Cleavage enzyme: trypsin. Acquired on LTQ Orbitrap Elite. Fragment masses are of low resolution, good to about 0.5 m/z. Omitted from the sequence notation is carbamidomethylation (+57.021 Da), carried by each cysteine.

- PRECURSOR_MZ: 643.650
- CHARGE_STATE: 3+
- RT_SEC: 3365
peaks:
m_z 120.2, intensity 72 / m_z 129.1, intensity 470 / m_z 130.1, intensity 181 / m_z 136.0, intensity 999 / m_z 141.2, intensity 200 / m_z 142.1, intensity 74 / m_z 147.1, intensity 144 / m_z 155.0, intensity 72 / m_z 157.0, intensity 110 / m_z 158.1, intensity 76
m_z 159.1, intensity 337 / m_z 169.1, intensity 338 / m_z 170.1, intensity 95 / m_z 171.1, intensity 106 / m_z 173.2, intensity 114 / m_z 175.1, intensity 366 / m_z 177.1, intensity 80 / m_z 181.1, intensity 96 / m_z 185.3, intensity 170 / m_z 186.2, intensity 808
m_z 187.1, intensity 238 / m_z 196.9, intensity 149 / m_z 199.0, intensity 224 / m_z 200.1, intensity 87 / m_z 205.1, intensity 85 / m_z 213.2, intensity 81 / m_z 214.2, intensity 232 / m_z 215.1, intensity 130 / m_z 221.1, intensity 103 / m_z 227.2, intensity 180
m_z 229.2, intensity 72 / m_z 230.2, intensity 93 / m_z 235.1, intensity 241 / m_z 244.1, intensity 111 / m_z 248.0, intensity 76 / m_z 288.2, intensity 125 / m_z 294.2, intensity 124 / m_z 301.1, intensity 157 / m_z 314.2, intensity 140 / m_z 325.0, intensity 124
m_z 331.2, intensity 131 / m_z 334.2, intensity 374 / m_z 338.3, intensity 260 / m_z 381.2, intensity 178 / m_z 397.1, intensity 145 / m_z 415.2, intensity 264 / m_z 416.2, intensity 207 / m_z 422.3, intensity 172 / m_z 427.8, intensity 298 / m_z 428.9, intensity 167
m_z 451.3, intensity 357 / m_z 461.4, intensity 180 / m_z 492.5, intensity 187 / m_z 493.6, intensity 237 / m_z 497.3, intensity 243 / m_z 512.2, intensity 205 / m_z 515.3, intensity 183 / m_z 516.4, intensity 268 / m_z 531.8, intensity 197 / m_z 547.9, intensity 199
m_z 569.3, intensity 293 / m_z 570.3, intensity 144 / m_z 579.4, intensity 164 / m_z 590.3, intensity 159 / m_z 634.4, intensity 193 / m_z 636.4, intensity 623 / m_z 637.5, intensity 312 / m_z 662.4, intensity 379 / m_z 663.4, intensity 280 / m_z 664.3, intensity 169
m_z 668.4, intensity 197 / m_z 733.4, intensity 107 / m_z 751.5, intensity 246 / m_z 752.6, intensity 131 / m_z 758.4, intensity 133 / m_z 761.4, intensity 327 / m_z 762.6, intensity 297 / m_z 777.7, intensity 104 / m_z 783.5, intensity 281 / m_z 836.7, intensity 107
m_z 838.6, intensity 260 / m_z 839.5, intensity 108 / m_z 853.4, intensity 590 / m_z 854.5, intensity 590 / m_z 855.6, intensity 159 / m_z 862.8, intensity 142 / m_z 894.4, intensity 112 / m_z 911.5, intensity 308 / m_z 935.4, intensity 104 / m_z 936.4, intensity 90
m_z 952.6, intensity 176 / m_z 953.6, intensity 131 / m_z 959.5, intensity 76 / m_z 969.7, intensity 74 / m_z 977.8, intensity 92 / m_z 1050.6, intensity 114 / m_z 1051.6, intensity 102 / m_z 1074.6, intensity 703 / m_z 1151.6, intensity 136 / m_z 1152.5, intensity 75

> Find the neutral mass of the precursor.
It comes to 1927.928 Da, via (m/z − 1.00728) × 3.

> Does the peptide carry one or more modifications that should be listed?
None.

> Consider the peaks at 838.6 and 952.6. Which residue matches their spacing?
The gap comes to 114.0. The residue that fits is asparagine (N), residue mass 114.0.

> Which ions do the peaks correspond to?
imm. Y at 136.0, b2 at 186.2, y5 at 636.4, b6 at 662.4, y1 at 175.1, y3 at 451.3, b2-NH3 at 169.1, b7 at 761.4, y5+i at 637.5, y2 at 338.3, y7 at 838.6, y6 at 751.5, y11(2+) or a6 at 634.4, b5 at 515.3, y8 at 952.6, y4 at 579.4, b3 at 301.1, y8+i at 953.6, y6+i at 752.6, y7+i at 839.5, b9-H2O at 959.5, imm. F at 120.2

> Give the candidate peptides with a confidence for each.
KGDTLFVTDNSDGQLYR
Est. probability: 99%

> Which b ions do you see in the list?
b2, b3, b5, b6 and b7.

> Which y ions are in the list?
y1, y2, y3, y4, y5, y6, y7 and y8.

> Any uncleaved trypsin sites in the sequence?
Total missed: 1 (after K1).